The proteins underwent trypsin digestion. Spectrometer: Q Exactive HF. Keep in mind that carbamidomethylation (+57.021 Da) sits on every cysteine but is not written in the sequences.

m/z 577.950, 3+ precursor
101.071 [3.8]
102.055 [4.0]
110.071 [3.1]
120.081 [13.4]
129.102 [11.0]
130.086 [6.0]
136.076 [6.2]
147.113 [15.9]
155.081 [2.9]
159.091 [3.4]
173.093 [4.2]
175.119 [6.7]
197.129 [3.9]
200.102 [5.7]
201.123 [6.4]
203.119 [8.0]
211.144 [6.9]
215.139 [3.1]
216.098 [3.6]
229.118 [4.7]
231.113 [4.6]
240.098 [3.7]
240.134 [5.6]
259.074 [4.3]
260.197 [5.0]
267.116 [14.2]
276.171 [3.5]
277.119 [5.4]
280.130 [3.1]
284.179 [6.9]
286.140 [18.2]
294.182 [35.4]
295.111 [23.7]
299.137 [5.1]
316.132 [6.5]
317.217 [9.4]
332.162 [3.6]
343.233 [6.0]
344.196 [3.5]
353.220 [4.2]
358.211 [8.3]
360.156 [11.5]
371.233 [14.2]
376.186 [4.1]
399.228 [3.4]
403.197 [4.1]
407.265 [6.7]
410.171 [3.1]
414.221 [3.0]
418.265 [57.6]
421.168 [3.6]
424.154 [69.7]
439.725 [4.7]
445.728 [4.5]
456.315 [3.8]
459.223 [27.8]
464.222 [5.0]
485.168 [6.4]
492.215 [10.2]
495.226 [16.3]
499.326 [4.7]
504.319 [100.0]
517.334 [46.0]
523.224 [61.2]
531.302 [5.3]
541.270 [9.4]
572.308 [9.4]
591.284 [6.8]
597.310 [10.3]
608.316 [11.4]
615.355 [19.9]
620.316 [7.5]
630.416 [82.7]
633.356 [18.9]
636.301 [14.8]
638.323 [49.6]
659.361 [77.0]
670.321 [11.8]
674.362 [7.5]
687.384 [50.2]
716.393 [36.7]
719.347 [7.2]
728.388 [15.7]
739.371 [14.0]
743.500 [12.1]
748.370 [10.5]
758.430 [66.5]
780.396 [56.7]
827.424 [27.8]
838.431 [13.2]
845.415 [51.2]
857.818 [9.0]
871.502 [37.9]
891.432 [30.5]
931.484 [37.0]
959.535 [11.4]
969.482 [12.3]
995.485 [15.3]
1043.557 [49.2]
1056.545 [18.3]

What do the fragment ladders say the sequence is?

Precursor m/z 577.950, charge 3+, neutral mass 1730.828 Da.

y ladder (C-terminus first), start = water + proton (19.018):
y1 147.113: +128.095 = K
y2 294.182: +147.069 = F
y3 407.265: +113.083 = L/I
y4 504.319: +97.054 = P
y5 633.356: +129.037 = E
y6 780.396: +147.040 = M(+15.99)
y8 995.485: +215.089 = a gap that may be N + T, or Q + S (this step gives no order)
Delta mass, final y ion to intact peptide (MH+): 736.35 = a stretch of undetermined residues

Reading from the N-terminal end, the b series starts at a proton (1.007):
b2 295.111: +294.104 = a gap that may be F + M(+15.99), or M + Y (this step gives no order)
b3 424.154: +129.043 = E
b4 523.224: +99.070 = V
b5 636.301: +113.077 = L/I

The complement of y 995.485 lies 101.06 from b 636.301: T

Sequence with mass gaps: [294.104 Da]EVLT[215.089 Da]M[Oxidation]EPLFK. L is written for L/I.

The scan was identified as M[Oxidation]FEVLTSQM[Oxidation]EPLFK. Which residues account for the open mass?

294.104 = M[Oxidation]F (calculated 294.104)
215.089 = SQ (calculated 215.091)
Peptide mass: 1730.826 Da (calculated).

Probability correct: 0.99
Interpreted peaks:
| m/z | ion |
|---|---|
| 101.071 | imm(Q) |
| 102.055 | imm(E) |
| 120.081 | imm(F) |
| 129.102 | y1-H2O |
| 130.086 | y1-NH3 |
| 147.113 | y1 |
| 231.113 | b2-CH4SO |
| 267.116 | a2 |
| 276.171 | y2-H2O |
| 294.182 | y2 |
| 295.111 | b2 |
| 358.211 | PLF internal |
| 360.156 | b3-CH4SO |
| 376.186 | FEV internal |
| 407.265 | y3 |
| 424.154 | b3 |
| 445.728 | y7-H2O²⁺ |
| 459.223 | b4-CH4SO |
| 495.226 | a4 |
| 504.319 | y4 |
| 523.224 | b4 |
| 572.308 | b5-CH4SO |
| 608.316 | a5 |
| 615.355 | y5-H2O |
| 633.356 | y5 |
| 636.301 | b5 |
| 716.393 | y6-CH4SO |
| 719.347 | b6-H2O |
| 780.396 | y6 |
| 891.432 | y7-NH3 |
| 931.484 | y8-CH4SO |
| 995.485 | y8 |
Apparently also in the isolation window: IGDIVGAGWIR (2+, m/z 578.83): y1 175.119, b3 286.140, y4 531.302, y6 659.361, y7 758.430, y10 1043.557